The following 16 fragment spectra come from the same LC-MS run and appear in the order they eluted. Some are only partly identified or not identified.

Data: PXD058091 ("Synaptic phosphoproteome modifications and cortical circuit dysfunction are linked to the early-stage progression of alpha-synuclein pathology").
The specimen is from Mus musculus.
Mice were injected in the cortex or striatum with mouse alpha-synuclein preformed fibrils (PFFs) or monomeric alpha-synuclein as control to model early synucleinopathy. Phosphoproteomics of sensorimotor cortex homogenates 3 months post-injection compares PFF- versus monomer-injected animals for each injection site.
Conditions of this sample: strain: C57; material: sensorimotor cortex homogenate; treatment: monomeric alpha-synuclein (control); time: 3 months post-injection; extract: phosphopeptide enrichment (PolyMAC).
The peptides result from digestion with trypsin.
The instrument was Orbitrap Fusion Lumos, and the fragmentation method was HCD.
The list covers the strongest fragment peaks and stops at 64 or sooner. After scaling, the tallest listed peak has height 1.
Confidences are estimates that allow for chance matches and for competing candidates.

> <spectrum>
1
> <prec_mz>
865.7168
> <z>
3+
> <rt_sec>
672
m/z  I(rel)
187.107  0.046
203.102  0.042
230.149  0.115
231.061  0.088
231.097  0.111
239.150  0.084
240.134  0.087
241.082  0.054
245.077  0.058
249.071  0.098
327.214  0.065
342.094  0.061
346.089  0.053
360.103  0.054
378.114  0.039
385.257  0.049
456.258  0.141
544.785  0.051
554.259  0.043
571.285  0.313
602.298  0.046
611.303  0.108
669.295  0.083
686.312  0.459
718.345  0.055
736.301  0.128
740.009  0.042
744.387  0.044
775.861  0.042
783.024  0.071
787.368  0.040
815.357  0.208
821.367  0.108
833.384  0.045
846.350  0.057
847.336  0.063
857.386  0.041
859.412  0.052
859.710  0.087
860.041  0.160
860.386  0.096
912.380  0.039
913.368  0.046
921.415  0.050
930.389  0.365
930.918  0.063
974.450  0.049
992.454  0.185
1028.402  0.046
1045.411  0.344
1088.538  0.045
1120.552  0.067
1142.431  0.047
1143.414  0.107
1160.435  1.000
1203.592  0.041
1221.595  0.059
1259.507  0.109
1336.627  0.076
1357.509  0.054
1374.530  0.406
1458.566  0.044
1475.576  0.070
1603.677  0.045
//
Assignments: none made
Top hit: no peptide assigned

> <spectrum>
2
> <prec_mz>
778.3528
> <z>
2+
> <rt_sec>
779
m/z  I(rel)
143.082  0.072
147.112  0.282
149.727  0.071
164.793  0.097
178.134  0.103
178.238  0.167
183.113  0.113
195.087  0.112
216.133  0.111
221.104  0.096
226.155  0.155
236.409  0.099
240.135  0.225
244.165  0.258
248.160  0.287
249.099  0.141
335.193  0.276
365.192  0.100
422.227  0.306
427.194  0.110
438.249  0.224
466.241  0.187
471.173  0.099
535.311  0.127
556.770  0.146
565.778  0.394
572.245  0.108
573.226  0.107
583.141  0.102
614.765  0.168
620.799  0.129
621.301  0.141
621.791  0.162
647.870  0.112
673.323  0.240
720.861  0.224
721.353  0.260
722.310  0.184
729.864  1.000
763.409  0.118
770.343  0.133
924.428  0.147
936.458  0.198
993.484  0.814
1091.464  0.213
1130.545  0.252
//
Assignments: none made
Top hit: no peptide assigned

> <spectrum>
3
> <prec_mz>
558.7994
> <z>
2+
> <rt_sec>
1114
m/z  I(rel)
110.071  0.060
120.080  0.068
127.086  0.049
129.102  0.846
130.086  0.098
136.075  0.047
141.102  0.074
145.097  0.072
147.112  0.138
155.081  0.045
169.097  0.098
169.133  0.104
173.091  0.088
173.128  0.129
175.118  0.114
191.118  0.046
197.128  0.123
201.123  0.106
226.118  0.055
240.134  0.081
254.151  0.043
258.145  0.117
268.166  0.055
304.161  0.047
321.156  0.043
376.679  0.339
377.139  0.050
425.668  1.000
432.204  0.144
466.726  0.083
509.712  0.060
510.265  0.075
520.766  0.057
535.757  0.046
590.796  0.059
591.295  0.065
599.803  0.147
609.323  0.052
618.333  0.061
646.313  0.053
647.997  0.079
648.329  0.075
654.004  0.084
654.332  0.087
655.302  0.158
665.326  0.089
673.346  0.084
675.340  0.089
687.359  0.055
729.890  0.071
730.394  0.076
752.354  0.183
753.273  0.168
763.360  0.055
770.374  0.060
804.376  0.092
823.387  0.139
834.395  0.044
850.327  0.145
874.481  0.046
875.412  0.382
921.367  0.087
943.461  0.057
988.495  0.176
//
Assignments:
  175.118 y1
  304.161 y2
  675.340 y5
  804.376 y6
  875.412 y7
  988.495 y8
Top hit: KIAELEEER, probability 90%
Elemental formula: C47H81N13O18

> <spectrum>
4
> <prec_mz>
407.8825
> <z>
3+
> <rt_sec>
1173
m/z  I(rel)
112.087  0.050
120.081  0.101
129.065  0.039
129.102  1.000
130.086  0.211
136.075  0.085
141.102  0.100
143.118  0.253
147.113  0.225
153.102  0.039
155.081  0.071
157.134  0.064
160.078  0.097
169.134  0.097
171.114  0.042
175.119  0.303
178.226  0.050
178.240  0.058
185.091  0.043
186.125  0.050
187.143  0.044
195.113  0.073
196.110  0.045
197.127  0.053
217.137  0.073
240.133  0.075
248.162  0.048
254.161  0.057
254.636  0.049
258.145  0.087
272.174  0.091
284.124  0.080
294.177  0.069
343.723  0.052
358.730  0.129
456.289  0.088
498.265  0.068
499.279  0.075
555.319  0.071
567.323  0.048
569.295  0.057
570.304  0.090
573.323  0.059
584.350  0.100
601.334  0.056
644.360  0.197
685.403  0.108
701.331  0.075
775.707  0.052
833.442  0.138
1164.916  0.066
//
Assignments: none made
Top hit: no peptide assigned

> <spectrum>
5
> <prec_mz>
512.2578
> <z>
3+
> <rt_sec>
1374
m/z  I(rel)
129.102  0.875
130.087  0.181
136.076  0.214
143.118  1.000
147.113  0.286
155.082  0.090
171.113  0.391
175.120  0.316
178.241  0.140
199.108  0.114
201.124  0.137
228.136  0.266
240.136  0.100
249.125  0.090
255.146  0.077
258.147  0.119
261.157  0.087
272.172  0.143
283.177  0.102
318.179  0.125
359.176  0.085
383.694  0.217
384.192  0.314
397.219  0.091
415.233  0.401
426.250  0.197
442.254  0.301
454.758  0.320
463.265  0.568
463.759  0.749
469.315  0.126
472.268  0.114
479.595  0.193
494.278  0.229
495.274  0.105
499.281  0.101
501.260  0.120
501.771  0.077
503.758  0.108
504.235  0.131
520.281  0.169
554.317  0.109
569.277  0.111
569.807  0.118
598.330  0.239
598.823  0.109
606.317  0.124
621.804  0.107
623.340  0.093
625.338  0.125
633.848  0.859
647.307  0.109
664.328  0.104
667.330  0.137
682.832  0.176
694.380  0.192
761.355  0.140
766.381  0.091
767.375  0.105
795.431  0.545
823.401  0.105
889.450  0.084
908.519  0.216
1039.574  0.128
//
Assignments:
  129.102 y1-H2O
  130.087 y1-NH3
  143.118 a2
  147.113 y1
  171.113 b2
  228.136 int(VAG)
  359.176 int(AGVM)
  454.758 y8-H3PO4 2+
  479.595 precursor-H3PO4 3+
  520.281 y9-H3PO4 2+
  554.317 y4
  569.807 y10-H3PO4 2+
  598.330 y11-H3PO4 2+
  623.340 y5-H2O
  633.848 y12-H3PO4 2+
  647.307 y11 2+
  682.832 y12 2+
  694.380 y6-H2O
  795.431 y7-H3PO4
Top hit: AVAGVMIT(ph)ASHNRK, probability 90%
Elemental formula: C61H108N21O21PS

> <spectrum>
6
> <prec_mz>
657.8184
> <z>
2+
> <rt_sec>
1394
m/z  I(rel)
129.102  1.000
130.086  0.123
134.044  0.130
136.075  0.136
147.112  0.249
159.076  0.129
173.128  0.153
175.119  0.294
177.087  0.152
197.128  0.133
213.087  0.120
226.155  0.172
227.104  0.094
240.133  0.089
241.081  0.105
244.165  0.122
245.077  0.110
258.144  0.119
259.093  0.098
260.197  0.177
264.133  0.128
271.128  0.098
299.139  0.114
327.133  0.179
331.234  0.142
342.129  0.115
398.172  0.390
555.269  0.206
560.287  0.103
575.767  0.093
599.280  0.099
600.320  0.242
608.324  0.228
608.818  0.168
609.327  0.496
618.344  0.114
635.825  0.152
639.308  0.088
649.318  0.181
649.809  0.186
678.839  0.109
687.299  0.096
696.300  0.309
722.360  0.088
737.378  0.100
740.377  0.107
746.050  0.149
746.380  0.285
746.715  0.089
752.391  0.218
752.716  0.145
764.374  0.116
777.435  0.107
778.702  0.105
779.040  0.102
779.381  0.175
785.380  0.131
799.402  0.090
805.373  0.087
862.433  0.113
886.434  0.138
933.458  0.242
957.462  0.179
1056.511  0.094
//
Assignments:
  136.075 immonium Y
  175.119 y1
  241.081 b2-H2O
  259.093 b2
  599.280 y5
  785.380 b8-H2O
  799.402 y7
  886.434 y8
  957.462 y9
Top hit: EEVASTVSSSYR, probability 80%

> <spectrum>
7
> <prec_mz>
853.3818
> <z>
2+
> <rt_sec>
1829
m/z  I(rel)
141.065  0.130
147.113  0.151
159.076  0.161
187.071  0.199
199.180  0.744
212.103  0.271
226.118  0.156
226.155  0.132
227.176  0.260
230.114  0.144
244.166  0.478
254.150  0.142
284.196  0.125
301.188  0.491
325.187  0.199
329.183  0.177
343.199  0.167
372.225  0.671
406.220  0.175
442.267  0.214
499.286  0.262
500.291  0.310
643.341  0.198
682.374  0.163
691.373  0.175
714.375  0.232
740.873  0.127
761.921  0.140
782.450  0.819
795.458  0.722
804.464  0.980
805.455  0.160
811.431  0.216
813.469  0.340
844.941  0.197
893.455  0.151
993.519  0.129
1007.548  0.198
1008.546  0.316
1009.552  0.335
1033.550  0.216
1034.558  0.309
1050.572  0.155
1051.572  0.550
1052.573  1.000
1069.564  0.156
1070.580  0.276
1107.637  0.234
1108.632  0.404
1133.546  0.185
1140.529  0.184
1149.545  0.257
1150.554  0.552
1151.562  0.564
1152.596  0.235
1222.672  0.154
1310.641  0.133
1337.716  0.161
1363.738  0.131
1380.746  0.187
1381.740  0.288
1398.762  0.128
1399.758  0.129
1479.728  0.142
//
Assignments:
  147.113 y1
  212.103 b2
  226.155 y2-H2O
  244.166 y2
  301.188 y3
Top hit: NPPSC(cam)DAALGSTM(ox)SGPK, probability 75%

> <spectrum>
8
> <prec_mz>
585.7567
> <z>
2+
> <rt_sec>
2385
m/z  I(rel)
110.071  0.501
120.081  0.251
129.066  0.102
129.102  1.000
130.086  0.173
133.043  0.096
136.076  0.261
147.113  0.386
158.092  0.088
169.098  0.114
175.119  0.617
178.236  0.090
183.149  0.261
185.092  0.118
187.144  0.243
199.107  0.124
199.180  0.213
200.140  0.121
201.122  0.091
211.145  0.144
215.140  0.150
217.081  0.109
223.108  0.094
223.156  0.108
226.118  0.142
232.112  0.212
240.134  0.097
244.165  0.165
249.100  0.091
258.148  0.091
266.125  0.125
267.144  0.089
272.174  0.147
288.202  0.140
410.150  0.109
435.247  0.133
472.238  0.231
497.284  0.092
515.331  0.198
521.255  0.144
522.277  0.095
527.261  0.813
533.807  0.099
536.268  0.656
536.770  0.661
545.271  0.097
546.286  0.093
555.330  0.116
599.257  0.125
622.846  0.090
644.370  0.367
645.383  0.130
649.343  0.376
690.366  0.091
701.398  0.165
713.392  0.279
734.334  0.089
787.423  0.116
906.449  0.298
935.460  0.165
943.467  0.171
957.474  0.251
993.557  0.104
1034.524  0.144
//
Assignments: none made
Top hit: no reliable match

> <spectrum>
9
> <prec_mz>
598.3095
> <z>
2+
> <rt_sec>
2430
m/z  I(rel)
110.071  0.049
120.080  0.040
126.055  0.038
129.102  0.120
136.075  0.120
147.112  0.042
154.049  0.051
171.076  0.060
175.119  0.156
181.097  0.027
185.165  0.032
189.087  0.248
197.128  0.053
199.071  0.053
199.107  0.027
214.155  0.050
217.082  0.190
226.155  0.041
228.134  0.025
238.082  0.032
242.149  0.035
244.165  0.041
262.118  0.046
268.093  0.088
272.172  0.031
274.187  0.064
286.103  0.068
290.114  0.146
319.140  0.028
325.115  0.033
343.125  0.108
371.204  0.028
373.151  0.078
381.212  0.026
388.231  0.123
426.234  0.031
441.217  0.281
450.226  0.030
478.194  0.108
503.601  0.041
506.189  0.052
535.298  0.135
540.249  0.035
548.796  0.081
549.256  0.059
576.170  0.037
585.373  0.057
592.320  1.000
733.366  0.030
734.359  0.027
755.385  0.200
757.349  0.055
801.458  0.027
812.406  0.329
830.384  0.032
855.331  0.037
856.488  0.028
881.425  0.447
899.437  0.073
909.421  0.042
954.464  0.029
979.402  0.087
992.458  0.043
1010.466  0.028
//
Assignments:
  175.119 y1
  214.155 a2
  242.149 b2
  274.187 y2
  426.234 b4-H2O
  585.373 y5
  734.359 y6-H2O
  856.488 y8-H3PO4
  954.464 y8
Top hit: QITTS(ph)PITVR, probability 55% or QIT(ph)TSPITVR, probability 10% or QITT(ph)SPITVR, probability 10%

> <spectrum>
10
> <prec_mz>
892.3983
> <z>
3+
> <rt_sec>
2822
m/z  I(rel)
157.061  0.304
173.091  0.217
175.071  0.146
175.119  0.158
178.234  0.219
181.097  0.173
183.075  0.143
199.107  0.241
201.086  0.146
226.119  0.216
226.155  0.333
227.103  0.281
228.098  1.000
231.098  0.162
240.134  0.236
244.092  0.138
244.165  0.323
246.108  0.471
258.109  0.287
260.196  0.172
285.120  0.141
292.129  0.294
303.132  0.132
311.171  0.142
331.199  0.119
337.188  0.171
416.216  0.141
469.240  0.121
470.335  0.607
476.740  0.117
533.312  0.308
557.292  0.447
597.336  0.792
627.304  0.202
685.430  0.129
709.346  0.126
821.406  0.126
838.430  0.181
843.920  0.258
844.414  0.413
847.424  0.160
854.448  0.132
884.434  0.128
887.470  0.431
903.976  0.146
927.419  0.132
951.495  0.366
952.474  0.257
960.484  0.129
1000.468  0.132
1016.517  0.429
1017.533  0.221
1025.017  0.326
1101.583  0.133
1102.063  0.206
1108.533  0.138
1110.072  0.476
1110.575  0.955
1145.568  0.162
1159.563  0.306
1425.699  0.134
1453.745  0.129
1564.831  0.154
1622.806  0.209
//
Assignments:
  260.196 y2
  292.129 b2
  470.335 y4
  533.312 b4
  685.430 y6
  887.470 y8
  1016.517 y9
  1145.568 y10
Top hit: YQKLPS(ph)DEDESGTEESDNTPLLK, probability 60% or YQKLPSDEDES(ph)GTEESDNTPLLK, probability 25%

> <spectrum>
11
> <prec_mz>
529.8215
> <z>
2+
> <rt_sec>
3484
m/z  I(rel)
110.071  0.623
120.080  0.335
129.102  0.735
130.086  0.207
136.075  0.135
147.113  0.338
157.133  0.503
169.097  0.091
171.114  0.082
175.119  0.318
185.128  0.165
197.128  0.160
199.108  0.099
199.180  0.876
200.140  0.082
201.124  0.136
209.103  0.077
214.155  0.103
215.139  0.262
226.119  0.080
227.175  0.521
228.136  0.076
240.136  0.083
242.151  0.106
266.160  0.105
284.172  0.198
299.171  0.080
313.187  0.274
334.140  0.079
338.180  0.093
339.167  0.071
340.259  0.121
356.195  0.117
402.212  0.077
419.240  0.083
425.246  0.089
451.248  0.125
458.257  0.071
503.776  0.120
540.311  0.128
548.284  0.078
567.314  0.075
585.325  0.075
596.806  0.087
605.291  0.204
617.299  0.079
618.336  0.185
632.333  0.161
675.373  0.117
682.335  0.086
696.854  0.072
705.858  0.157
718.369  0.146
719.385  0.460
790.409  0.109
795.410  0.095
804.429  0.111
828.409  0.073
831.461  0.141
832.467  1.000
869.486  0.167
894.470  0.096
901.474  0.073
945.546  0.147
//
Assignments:
  120.080 immonium F
  175.119 y1
  199.180 a2
  227.175 b2
  340.259 b3
  402.212 y3-NH3
  419.240 y3
  618.336 y5
  719.385 y6
  832.467 y7
  945.546 y8
Top hit: IILTAQPFR, probability 90%
Elemental formula: C50H83N13O12

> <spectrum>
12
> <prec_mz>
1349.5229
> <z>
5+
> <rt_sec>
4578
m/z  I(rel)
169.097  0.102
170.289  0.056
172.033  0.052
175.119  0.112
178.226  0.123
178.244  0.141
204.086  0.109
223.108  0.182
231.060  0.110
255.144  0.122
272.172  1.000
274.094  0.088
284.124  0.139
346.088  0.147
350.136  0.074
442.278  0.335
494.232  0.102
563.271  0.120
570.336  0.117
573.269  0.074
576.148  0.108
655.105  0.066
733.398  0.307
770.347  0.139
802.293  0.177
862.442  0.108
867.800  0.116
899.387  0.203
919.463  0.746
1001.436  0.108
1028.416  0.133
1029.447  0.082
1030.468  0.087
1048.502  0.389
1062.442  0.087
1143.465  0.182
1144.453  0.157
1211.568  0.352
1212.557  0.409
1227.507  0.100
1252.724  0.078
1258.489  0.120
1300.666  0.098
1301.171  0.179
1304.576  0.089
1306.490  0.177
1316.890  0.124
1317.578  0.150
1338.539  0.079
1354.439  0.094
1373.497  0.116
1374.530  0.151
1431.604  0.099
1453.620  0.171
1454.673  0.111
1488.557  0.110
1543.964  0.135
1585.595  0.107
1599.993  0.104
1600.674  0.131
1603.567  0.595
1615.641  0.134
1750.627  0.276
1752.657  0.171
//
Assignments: none made
Top hit: unidentified

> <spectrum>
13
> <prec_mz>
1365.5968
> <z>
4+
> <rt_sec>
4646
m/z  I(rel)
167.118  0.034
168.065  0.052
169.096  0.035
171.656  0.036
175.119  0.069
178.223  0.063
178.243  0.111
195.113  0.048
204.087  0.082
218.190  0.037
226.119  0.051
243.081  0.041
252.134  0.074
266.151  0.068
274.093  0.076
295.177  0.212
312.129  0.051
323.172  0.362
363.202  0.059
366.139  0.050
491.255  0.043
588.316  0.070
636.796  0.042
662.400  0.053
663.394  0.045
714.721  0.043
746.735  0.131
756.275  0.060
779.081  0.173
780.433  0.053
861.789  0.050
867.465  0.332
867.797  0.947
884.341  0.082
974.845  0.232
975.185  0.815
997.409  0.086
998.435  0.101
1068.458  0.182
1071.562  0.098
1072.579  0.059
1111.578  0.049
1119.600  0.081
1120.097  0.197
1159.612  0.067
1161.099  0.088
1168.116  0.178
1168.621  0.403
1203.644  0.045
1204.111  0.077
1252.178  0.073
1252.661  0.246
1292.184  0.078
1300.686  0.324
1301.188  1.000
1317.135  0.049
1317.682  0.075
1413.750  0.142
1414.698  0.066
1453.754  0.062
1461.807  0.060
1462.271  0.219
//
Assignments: none made
Top hit: no confident match

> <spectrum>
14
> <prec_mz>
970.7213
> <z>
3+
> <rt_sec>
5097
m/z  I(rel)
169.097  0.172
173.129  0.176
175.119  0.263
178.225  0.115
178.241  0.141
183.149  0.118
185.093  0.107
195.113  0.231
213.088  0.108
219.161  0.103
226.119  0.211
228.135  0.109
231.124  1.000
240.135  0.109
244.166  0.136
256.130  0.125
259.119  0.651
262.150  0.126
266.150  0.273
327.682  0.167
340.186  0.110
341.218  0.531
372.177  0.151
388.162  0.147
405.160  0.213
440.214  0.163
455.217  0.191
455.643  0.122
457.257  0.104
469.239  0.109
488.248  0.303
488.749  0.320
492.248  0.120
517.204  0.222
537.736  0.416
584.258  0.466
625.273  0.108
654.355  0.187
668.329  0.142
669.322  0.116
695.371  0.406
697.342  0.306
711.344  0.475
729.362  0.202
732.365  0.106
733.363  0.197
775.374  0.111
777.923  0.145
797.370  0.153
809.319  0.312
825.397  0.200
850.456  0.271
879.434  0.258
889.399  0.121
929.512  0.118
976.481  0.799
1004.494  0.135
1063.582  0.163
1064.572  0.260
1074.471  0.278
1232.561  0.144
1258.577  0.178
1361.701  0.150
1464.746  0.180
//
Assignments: none made
Top hit: no reliable match

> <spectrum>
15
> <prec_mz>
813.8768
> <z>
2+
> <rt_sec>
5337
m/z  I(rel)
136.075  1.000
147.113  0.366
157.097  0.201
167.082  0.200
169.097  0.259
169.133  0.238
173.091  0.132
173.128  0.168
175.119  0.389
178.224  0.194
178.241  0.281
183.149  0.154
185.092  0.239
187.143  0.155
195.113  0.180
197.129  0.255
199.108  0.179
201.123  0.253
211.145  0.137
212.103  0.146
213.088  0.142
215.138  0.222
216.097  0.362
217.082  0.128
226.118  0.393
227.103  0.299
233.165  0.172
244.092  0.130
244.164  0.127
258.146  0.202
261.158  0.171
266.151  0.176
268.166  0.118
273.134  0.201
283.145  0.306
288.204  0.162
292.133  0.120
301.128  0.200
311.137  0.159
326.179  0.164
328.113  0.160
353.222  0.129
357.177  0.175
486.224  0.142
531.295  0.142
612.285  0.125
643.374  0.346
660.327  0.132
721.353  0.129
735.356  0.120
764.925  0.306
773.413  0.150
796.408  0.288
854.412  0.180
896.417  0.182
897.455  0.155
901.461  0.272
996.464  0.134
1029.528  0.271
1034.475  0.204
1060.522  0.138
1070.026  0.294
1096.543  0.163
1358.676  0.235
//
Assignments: none made
Top hit: not identified

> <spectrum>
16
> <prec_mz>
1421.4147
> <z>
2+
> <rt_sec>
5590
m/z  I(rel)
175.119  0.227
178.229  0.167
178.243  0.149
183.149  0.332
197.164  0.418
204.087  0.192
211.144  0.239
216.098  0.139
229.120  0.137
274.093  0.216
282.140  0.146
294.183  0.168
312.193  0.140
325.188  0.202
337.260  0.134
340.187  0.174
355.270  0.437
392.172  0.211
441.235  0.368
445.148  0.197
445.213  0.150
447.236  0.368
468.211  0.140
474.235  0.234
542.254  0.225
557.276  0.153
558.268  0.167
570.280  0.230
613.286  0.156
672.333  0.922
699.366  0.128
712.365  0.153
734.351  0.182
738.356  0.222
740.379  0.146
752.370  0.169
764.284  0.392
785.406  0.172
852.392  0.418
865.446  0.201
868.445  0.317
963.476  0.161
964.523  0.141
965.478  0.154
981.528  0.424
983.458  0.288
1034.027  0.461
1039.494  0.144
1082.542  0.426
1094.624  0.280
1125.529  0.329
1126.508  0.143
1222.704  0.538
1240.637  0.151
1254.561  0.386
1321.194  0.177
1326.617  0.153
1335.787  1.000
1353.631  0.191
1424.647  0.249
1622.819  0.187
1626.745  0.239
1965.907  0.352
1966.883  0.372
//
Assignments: none made
Top hit: unassigned